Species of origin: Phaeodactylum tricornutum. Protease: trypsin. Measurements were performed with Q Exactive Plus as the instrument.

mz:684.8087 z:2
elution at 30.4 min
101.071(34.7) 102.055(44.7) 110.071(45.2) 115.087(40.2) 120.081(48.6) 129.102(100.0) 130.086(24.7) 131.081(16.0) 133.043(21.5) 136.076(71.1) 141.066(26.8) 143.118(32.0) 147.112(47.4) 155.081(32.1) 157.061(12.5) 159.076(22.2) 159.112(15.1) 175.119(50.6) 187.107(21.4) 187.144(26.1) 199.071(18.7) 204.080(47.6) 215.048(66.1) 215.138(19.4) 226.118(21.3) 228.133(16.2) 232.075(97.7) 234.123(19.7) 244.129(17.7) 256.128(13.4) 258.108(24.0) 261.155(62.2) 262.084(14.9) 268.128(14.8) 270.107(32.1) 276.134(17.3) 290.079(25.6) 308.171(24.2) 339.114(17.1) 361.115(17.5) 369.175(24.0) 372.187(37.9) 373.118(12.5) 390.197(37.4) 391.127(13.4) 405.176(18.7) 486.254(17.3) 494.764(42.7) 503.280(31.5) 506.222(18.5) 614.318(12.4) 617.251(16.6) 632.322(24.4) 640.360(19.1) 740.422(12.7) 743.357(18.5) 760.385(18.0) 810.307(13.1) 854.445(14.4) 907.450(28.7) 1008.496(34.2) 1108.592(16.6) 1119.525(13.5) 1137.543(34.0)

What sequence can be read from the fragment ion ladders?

The precursor ion at m/z 684.8087 carries charge 2+, so its neutral mass is 1367.603 Da.

y series, reading in from the C-terminus, initial value water plus a proton (19.018):
y1 147.112: +128.094 = K
y2 261.155: +114.043 = N
y3 390.197: +129.042 = E
y4 503.280: +113.083 = L/I
y5 632.322: +129.042 = E
y6 760.385: +128.063 = Q
y7 907.450: +147.065 = F
y8 1008.496: +101.046 = T
y9 1137.543: +129.047 = E
From the last y ion up to MH+: 231.07 = possibly A + C(+57.02) (order not shown)

b ladder, read from the N-terminal end, beginning with a proton (1.007):
b2 232.075: +231.068 = possibly A + C(+57.02) (order not shown)
b3 361.115: +129.040 = E

Partial sequence: [231.068 Da]ETFQELENK. Leu and Ile weigh the same, so both are written L.

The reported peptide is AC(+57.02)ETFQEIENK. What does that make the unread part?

231.068: AC(+57.02), 231.068 by calculation
Peptide mass: 1367.603 Da (calculated).

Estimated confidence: 0.99
Annotated peaks: Imm-Q (101.071), Imm-E (102.055), Imm-F (120.081), y1-H2O (129.102), y1-NH3 (130.086), Imm-C(cam) (133.043), y1 (147.112), a2 (204.080), b2 (232.075), y2-NH3 (244.129), y2 (261.155), b3 (361.115), y3-H2O (372.187), internal C(+57.02)ET-H2O (373.118), y3 (390.197), internal C(+57.02)ET (391.127), internal FQE (405.176), y4-NH3 (486.254), y4 (503.280), internal ETFQ (506.222), y5-H2O (614.318), y5 (632.322), y6-NH3 (743.357), y6 (760.385), y7 (907.450), y8 (1008.496), y9-H2O (1119.525), y9 (1137.543)